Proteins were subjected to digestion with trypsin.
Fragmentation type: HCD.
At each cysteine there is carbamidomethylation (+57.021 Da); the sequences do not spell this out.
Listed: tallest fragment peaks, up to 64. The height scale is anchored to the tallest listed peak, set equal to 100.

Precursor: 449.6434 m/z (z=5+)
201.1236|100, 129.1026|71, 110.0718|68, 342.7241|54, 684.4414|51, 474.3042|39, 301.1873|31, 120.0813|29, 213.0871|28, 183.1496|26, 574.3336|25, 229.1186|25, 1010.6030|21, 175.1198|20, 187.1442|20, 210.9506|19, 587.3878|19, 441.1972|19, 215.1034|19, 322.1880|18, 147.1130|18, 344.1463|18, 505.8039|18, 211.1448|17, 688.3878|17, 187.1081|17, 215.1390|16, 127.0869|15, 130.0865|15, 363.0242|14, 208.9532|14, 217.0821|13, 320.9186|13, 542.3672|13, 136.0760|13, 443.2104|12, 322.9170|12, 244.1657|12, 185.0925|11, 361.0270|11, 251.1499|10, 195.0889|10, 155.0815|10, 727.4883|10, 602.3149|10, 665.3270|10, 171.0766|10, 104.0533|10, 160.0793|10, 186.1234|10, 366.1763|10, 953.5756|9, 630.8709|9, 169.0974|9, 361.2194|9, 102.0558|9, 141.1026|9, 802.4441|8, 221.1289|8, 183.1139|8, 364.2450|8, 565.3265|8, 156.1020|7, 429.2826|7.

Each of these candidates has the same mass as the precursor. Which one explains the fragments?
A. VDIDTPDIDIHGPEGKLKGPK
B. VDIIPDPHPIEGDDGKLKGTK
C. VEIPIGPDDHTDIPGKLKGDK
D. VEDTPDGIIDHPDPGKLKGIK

Answer: A

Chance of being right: 0.99
Annotated peaks: 102.06 is imm E | 110.07 is imm H | 129.10 is y1-H2O | 130.09 is y1-NH3 | 147.11 is y1 | 187.11 is a2 | 215.10 is b2 | 244.17 is y2 | 301.19 is y3 | 344.15 is int DID | 364.25 is y7++ | 366.18 is int DIH | 429.28 is y4 | 441.20 is int PDID | 443.21 is b4 | 505.80 is y10++ | 542.37 is y5 | 565.33 is y11-H2O++ | 574.33 is y11++ | 630.87 is y12++ | 688.39 is y13++ | 727.49 is y7 | 802.44 is y15++ | 953.58 is y9 | 1010.60 is y10